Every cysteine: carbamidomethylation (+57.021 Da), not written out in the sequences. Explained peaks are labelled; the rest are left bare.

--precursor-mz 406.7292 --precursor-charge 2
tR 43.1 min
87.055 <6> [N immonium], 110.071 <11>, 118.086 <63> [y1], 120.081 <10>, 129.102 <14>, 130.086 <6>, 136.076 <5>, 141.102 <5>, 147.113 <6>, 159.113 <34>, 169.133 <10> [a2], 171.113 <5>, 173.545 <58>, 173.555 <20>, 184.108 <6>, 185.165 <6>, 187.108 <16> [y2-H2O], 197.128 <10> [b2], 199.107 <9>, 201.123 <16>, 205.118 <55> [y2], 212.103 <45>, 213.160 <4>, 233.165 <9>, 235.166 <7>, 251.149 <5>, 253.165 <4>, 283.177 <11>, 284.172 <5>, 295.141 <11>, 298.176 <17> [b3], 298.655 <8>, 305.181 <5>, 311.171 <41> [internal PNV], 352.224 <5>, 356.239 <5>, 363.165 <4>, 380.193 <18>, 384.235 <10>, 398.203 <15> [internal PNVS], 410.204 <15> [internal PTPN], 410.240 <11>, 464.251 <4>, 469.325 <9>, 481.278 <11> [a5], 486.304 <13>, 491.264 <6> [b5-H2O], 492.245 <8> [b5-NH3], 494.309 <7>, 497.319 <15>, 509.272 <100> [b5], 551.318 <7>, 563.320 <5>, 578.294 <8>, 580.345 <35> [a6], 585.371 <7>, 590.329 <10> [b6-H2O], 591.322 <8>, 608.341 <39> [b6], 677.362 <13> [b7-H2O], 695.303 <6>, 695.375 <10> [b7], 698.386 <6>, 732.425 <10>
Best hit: VPTPNVSV
Match confidence: 95%
Modifications: none | Molecular formula: C36H61N9O12 | Calculated mass: 811.4440 Da | Precursor neutral mass: 811.444 Da | Peptide ends: one end was not made by the enzyme | Order taken from the database: V1-P2, P4-N5

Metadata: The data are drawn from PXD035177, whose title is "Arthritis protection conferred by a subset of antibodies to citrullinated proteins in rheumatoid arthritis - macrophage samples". Sample origin: Mus musculus. Experimental condition: material: macrophage protein extract; treatment: LPS stimulation overnight; dose: 500 ng/ml LPS; extract: immunoprecipitation with biotinylated monoclonal antibody. Digestion enzyme: trypsin. The measurements used Orbitrap Fusion Lumos as the mass spectrometer and HCD for fragmentation.